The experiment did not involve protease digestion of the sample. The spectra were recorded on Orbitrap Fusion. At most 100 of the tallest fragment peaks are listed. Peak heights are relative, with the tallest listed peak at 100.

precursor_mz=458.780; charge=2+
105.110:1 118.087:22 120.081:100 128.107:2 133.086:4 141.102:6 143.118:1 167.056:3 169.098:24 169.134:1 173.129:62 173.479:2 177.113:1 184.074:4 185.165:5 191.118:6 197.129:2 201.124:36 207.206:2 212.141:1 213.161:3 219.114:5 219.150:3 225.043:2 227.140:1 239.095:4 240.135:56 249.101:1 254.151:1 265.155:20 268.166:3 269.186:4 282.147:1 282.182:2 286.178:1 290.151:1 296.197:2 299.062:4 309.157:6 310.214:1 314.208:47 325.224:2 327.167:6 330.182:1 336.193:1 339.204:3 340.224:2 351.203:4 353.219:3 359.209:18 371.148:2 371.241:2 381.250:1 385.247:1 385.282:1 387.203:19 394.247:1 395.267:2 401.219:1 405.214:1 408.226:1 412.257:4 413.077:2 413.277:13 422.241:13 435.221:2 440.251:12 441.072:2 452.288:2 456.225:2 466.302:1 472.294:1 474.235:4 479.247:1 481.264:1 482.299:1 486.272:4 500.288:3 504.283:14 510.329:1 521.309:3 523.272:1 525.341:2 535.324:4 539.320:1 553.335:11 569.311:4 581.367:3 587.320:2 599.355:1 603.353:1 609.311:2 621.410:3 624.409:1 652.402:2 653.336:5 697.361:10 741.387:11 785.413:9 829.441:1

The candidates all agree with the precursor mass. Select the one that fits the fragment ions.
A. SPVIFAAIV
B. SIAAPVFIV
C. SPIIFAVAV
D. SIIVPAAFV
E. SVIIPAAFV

Final answer: D, SIIVPAAFV. The b and y ion matches total 1 for A, 4 for B, 1 for C, 11 for D and 8 for E.

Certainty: 0.99
Peaks accounted for:
ion	m/z
y1	118.09
y2	265.16
y3	336.19
y5	504.28
y6	603.35
b2	201.12
b3	314.21
b4	413.28
b5	510.33
b6	581.37
b7	652.40
b3-H2O	296.20
b4-H2O	395.27
a2	173.13
a4	385.28
a7	624.41
int PA-CO	141.10
int PA	169.10
int VP-CO	169.13
int IV-CO	185.17
int AF-CO	191.12
int VP	197.13
int IV	213.16
int AF	219.11
int PAA	240.14
int VPA	268.17
int AAF	290.15
int IVP	310.21
int VPAA	339.20
int IVPA	381.25
int PAAF	387.20
imm(F)	120.08